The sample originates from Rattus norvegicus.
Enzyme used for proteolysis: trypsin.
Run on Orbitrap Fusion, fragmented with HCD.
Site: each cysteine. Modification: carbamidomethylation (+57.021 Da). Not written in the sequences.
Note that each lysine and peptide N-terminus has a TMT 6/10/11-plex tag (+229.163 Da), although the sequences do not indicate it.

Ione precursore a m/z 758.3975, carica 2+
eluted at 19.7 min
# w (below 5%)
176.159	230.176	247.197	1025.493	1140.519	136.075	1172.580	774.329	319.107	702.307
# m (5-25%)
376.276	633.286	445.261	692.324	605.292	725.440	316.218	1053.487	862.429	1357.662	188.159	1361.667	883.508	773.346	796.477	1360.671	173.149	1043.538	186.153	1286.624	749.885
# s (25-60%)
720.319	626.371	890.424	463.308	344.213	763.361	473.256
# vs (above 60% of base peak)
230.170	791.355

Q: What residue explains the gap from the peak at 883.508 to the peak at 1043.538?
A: Taking the difference yields 160.030, in agreement with cysteine (C) with carbamidomethylation, residue mass 160.031.

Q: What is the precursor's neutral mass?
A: 1514.780 Da = 2 × (m/z − 1.00728).

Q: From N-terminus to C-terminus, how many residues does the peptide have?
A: 9 residues long.

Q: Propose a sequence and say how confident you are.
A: NECSAVYSK
Assignment confidence: 99%
Other candidates: none in contention

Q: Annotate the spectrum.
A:
136.075,imm Y
230.170,cleaved tag
316.218,a1
319.107,int. CSA
344.213,b1
376.276,y1
445.261,a2
463.308,y2
473.256,b2
605.292,a3
626.371,y3
633.286,b3
692.324,a4
702.307,b4-H2O
720.319,b4
725.440,y4
749.885,parent-NH3++
763.361,a5
773.346,b5-H2O
774.329,b5-NH3
791.355,b5
796.477,y5
862.429,a6
883.508,y6
890.424,b6
1025.493,a7
1043.538,y7
1053.487,b7
1140.519,b8
1172.580,y8

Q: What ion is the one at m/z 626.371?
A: m/z 626.371 is identified as y3, representing the last 3 residues (YSK), charge 1+.

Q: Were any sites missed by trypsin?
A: The peptide contains none.

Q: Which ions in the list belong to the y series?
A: y1, y2, y3, y4, y5, y6, y7 and y8.